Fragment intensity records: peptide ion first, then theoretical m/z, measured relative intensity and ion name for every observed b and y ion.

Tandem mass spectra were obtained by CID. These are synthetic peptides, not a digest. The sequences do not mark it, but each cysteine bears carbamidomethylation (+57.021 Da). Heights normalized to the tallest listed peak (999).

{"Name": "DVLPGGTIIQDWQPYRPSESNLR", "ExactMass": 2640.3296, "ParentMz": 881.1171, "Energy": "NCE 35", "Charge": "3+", "mz": [288.203, 328.187, 353.180, 401.706, 402.246, 425.239, 479.757, 482.261, 489.278, 539.282, 561.289, 609.815, 618.321, 640.330, 673.844, 705.353, 753.414, 802.405, 824.397, 866.498, 888.427, 920.473, 944.969, 958.506, 994.557, 1001.511, 1012.515, 1052.035, 1077.037, 1080.545, 1109.056, 1120.553, 1121.570, 1157.582, 1177.574, 1214.124, 1263.659, 1295.663, 1346.681, 1423.722, 1520.774, 1532.760, 1683.838], "rel_int": [1, 31, 2, 1, 1, 6, 9, 4, 8, 8, 3, 75, 3, 7, 33, 2, 19, 17, 36, 24, 5, 14, 107, 2, 6, 20, 1, 23, 3, 37, 42, 2, 2, 999, 2, 52, 2, 9, 2, 20, 1, 1, 1], "ion": ["y2", "b3", "y6++", "y7++", "y3", "b4", "y8++", "b5", "y4", "b6", "y9++", "y10++", "y5", "b7", "y11++", "y6", "b8", "y7", "y13++", "b9", "y14++", "b16++", "y15++", "y8", "b10", "y16++", "b18++", "y17++", "b19++", "y18++", "y19++", "b20++", "y9", "y20++", "b21++", "y21++", "y22++", "b12", "y11", "b13", "b14", "y12", "b15"]}

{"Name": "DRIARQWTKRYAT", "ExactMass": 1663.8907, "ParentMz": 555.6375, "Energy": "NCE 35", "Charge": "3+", "mz": [191.103, 193.113, 228.632, 255.637, 272.135, 319.685, 354.166, 370.208, 370.712, 385.219, 456.257, 463.248, 510.267, 527.277, 578.323, 605.328, 612.358, 638.362, 640.847, 656.373, 697.389, 737.905, 739.410, 740.416, 773.423, 775.439, 925.489, 926.495, 1027.543, 1053.548, 1155.638, 1280.686, 1311.739], "rel_int": [25, 5, 25, 336, 174, 20, 16, 13, 117, 80, 283, 297, 816, 155, 263, 128, 144, 488, 668, 141, 999, 99, 366, 161, 161, 30, 231, 114, 6, 210, 3, 1, 1], "ion": ["y2", "b3++", "b4++", "y4++", "b2", "y5++", "y3", "y6++", "b6++", "b3", "b4", "y7++", "y4", "y8++", "b9++", "y9++", "b5", "y5", "y10++", "b10++", "y11++", "b11++", "y6", "b6", "b12++", "y12++", "y7", "b7", "b8", "y8", "b9", "y10", "b10"]}

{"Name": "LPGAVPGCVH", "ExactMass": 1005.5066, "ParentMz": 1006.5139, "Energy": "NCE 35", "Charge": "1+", "mz": [415.176, 438.271, 472.197, 535.324, 569.250, 592.345, 668.318, 739.356, 752.376, 796.377, 851.444, 893.430], "rel_int": [15, 18, 13, 2, 999, 4, 56, 55, 79, 586, 319, 67], "ion": ["y3", "b5", "y4", "b6", "y5", "b7", "y6", "y7", "b8", "y8", "b9", "y9"]}

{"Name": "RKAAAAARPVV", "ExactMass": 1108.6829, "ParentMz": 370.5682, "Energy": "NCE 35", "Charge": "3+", "mz": [118.086, 143.105, 178.624, 214.142, 217.155, 235.658, 249.661, 271.176, 285.180, 285.203, 306.695, 314.207, 320.698, 342.214, 356.240, 377.732, 398.749, 413.251, 427.278, 447.275, 470.309, 477.298, 496.809, 498.315, 541.346, 569.352, 612.383, 640.389, 683.420, 754.457, 825.494, 953.589], "rel_int": [74, 80, 14, 81, 11, 518, 168, 484, 222, 222, 125, 59, 31, 54, 141, 10, 171, 5, 279, 30, 166, 2, 999, 244, 631, 43, 468, 5, 80, 11, 7, 1], "ion": ["y1", "b2++", "b3++", "b4++", "y2", "y4++", "b5++", "y5++", "b6++", "b2", "y6++", "y3", "b7++", "y7++", "b3", "y8++", "b8++", "y9++", "b4", "b9++", "y4", "y10++", "b10++", "b5", "y5", "b6", "y6", "b7", "y7", "y8", "y9", "y10"]}

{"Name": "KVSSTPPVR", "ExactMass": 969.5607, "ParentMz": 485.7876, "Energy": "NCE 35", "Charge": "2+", "mz": [175.119, 228.171, 234.650, 252.145, 274.187, 285.174, 300.671, 315.203, 328.690, 349.198, 371.240, 372.206, 402.235, 421.740, 468.293, 503.282, 569.341, 600.335, 656.373, 697.388, 743.405, 796.456, 842.473], "rel_int": [25, 83, 4, 3, 2, 3, 3, 22, 1, 5, 23, 6, 16, 5, 532, 65, 104, 4, 126, 1, 999, 42, 444], "ion": ["y1", "b2", "y4++", "b5++", "y2", "y5++", "b6++", "b3", "y6++", "b7++", "y3", "y7++", "b4", "y8++", "y4", "b5", "y5", "b6", "y6", "b7", "y7", "b8", "y8"]}

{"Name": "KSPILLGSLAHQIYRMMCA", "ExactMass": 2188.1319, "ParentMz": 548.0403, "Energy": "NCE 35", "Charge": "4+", "mz": [157.097, 216.134, 250.086, 270.181, 313.187, 326.723, 334.637, 355.234, 373.229, 381.126, 398.750, 416.169, 426.271, 427.528, 453.610, 455.292, 465.223, 472.711, 490.811, 494.233, 512.167, 513.241, 536.740, 539.355, 559.340, 559.998, 588.630, 603.678, 605.270, 623.369, 626.325, 640.788, 647.358, 652.439, 658.676, 668.268, 679.911, 687.686, 697.331, 700.702, 709.461, 740.846, 761.443, 769.357, 796.493, 825.899, 831.331, 839.494, 882.441, 905.014, 909.577, 944.415, 970.534, 980.614, 987.510, 1031.026, 1072.474, 1209.533], "rel_int": [3, 8, 78, 38, 54, 212, 1, 109, 6, 31, 57, 26, 165, 40, 37, 180, 40, 30, 86, 84, 132, 223, 44, 889, 4, 100, 16, 79, 33, 42, 16, 811, 580, 142, 15, 44, 52, 59, 130, 836, 51, 309, 90, 999, 47, 184, 66, 2, 4, 5, 5, 9, 2, 6, 4, 1, 5, 1], "ion": ["b3++", "b2", "y2", "b5++", "b3", "b6++", "y5++", "b7++", "b11+++", "y3", "b8++", "y6++", "b4", "y10+++", "b13+++", "b9++", "y11+++", "y7++", "b10++", "y12+++", "y4", "y13+++", "y8++", "b5", "b11++", "b15+++", "y15+++", "b16+++", "y9++", "b12++", "y16+++", "y10++", "b17+++", "b6", "y17+++", "y5", "b13++", "y18+++", "y11++", "b18+++", "b7", "y12++", "b14++", "y13++", "b8", "y14++", "y6", "b15++", "y15++", "b16++", "b9", "y7", "b17++", "b10", "y17++", "y18++", "y8", "y9"]}

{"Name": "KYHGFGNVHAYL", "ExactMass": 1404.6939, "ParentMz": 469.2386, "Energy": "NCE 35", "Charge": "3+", "mz": [132.102, 146.586, 215.116, 243.627, 252.134, 292.166, 295.165, 317.161, 345.672, 358.690, 366.202, 387.201, 402.693, 429.224, 452.227, 460.735, 486.246, 489.246, 503.261, 520.757, 556.275, 602.330, 633.314, 637.807, 639.307, 690.336, 716.373, 773.394, 804.379, 903.447, 920.462, 977.484, 1040.506, 1111.543], "rel_int": [3, 1, 15, 10, 1, 9, 235, 91, 32, 10, 34, 20, 25, 52, 54, 34, 16, 41, 41, 242, 443, 48, 8, 999, 222, 5, 26, 96, 2, 9, 5, 11, 1, 1], "ion": ["y1", "b2++", "b3++", "b4++", "y4++", "b2", "y2", "b5++", "b6++", "y6++", "y3", "y7++", "b7++", "b3", "b8++", "y8++", "b4", "y9++", "y4", "b9++", "b10++", "y5", "b5", "b11++", "y11++", "b6", "y6", "y7", "b7", "b8", "y8", "y9", "b9", "b10"]}

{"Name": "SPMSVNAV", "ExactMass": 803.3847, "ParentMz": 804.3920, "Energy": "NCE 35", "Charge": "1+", "mz": [303.166, 316.133, 402.235, 403.165, 489.267, 502.233, 616.276, 620.307, 687.313, 717.360], "rel_int": [33, 73, 27, 100, 75, 297, 355, 47, 999, 55], "ion": ["y3", "b3", "y4", "b4", "y5", "b5", "b6", "y6", "b7", "y7"]}

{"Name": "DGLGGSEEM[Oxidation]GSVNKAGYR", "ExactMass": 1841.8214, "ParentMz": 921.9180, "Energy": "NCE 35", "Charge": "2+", "mz": [286.140, 338.182, 343.161, 395.204, 400.183, 466.241, 476.254, 487.215, 549.772, 594.336, 614.293, 616.257, 678.814, 689.301, 708.379, 722.330, 724.820, 745.300, 750.841, 779.352, 807.447, 835.894, 864.404, 892.335, 894.479, 949.357, 951.501, 1036.389, 1098.536, 1135.457, 1227.579, 1249.500, 1356.621, 1377.595, 1443.653, 1448.632, 1500.675, 1505.654, 1557.696, 1668.717, 1670.780], "rel_int": [4, 9, 5, 75, 5, 108, 8, 8, 6, 70, 11, 12, 18, 2, 135, 29, 3, 31, 73, 156, 60, 50, 999, 55, 77, 4, 144, 13, 110, 11, 105, 15, 23, 19, 12, 51, 12, 10, 18, 35, 1], "ion": ["b3", "y2", "b4", "y3", "b5", "y4", "y9++", "b6", "y10++", "y5", "y11++", "b7", "y12++", "b14++", "y6", "y13++", "b15++", "b8", "y14++", "y15++", "y7", "y16++", "y17++", "b9", "y8", "b10", "y9", "b11", "y10", "b12", "y11", "b13", "y12", "b14", "y13", "b15", "y14", "b16", "y15", "b17", "y16"]}

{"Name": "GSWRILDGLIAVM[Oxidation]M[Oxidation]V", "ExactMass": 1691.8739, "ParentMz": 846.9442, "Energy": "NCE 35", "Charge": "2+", "mz": [265.122, 331.140, 412.157, 443.233, 487.241, 511.225, 556.317, 582.263, 600.325, 641.369, 681.878, 695.347, 713.409, 774.917, 788.405, 808.431, 818.433, 828.436, 865.452, 885.458, 980.479, 998.542, 1093.563, 1111.626, 1182.663, 1206.647, 1281.731, 1362.748, 1428.767], "rel_int": [28, 22, 92, 46, 38, 38, 58, 108, 240, 56, 79, 125, 516, 115, 676, 105, 236, 999, 55, 59, 97, 74, 51, 220, 118, 49, 97, 10, 34], "ion": ["y2", "b3", "y3", "b8++", "b4", "y4", "b10++", "y5", "b5", "b12++", "y12++", "y6", "b6", "y13++", "b14++", "y7", "y14++", "b7", "y8", "b8", "y9", "b9", "y10", "b10", "b11", "y11", "b12", "y12", "b13"]}

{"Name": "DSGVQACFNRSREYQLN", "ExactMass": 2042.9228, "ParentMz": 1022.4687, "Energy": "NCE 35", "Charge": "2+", "mz": [359.156, 374.203, 487.215, 533.275, 537.267, 558.252, 568.251, 590.297, 663.831, 666.309, 689.818, 718.282, 743.846, 754.339, 779.365, 822.410, 835.871, 843.394, 865.351, 892.928, 899.900, 909.442, 921.439, 956.442, 964.955, 979.394, 1065.544, 1135.495, 1179.587, 1222.527, 1326.655, 1378.628, 1486.686, 1507.671, 1557.723, 1670.734, 1685.781, 1798.793], "rel_int": [5, 1, 2, 1, 2, 5, 2, 1, 4, 3, 25, 5, 5, 64, 9, 12, 21, 7, 6, 32, 71, 28, 21, 999, 654, 10, 7, 28, 3, 10, 1, 5, 1, 1, 1, 1, 1, 1], "ion": ["b4", "y3", "b5", "y8++", "y4", "b6", "b10++", "y9++", "y10++", "y5", "b12++", "b7", "y11++", "b13++", "y12++", "y6", "b14++", "y13++", "b8", "y14++", "b15++", "y7", "y15++", "b16++", "y16++", "b9", "y8", "b10", "y9", "b11", "y10", "b12", "y11", "b13", "y12", "b14", "y13", "b15"]}

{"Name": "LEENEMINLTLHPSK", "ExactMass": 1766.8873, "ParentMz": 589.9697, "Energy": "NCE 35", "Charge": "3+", "mz": [234.145, 234.632, 243.134, 291.174, 331.198, 341.698, 372.177, 398.240, 455.261, 468.257, 486.219, 511.803, 577.324, 581.341, 615.262, 641.845, 682.388, 698.866, 719.356, 746.303, 763.388, 767.882, 795.472, 811.398, 827.909, 859.387, 909.515, 973.430, 1022.599, 1086.514, 1153.640, 1187.561, 1282.682], "rel_int": [6, 6, 110, 4, 47, 8, 19, 6, 19, 48, 14, 64, 47, 72, 17, 39, 70, 131, 29, 36, 999, 8, 24, 18, 198, 12, 34, 16, 11, 7, 4, 2, 1], "ion": ["y2", "y4++", "b2", "y5++", "y3", "y6++", "b3", "y7++", "y8++", "y4", "b4", "y9++", "y10++", "y5", "b5", "y11++", "y6", "y12++", "b12++", "b6", "y13++", "b13++", "y7", "b14++", "y14++", "b7", "y8", "b8", "y9", "b9", "y10", "b10", "y11"]}